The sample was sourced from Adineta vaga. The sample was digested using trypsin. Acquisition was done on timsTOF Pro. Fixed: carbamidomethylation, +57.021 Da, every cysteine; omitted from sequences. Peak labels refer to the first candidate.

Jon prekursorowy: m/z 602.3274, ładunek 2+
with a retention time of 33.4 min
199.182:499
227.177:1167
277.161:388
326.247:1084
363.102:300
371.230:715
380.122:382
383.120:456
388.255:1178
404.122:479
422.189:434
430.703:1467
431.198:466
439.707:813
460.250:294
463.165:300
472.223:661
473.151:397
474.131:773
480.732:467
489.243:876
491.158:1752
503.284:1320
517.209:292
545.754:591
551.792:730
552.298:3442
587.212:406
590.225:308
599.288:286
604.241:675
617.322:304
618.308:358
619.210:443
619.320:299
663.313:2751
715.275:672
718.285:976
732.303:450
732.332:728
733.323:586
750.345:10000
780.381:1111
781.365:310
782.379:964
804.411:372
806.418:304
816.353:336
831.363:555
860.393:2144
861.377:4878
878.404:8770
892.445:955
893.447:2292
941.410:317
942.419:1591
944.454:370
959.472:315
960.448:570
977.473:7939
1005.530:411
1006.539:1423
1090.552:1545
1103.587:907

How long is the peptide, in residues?
Its length is 10 residues.

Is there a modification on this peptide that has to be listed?
No.

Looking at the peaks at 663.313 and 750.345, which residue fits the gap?
Gap 87.032: serine (S), residue mass 87.032.

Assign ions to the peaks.
y3: 388.255
y4: 503.284
y5: 663.313
y6: 750.345
y7: 878.404
y7^2+: 439.707
y8: 977.473
y8^2+: 489.243
y9: 1090.552
b2: 227.177
b3: 326.247
b8: 944.454
y3-17: 371.230
y6-18: 732.332
y6-17: 733.323
y7-18: 860.393
y7-17: 861.377
y7-18^2+: 430.703
y7-17^2+: 431.198
y8-18: 959.472
y8-17: 960.448
y8-17^2+: 480.732
a2: 199.182
int(CDQ): 404.122
int(QSCD): 491.158
int(CDQL): 517.209

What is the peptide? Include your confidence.
LLVQSCDQLK (99%)

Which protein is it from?
Isoleucine--tRNA ligase, cytoplasmic (EDS130_LOCUS36603, A0A815LMD6, Adineta ricciae), residues 668 to 677; it is shared, with other genes numbering 3.

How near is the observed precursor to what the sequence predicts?
The expected m/z is 602.3237, making the error +6.1 ppm.

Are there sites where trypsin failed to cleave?
None present.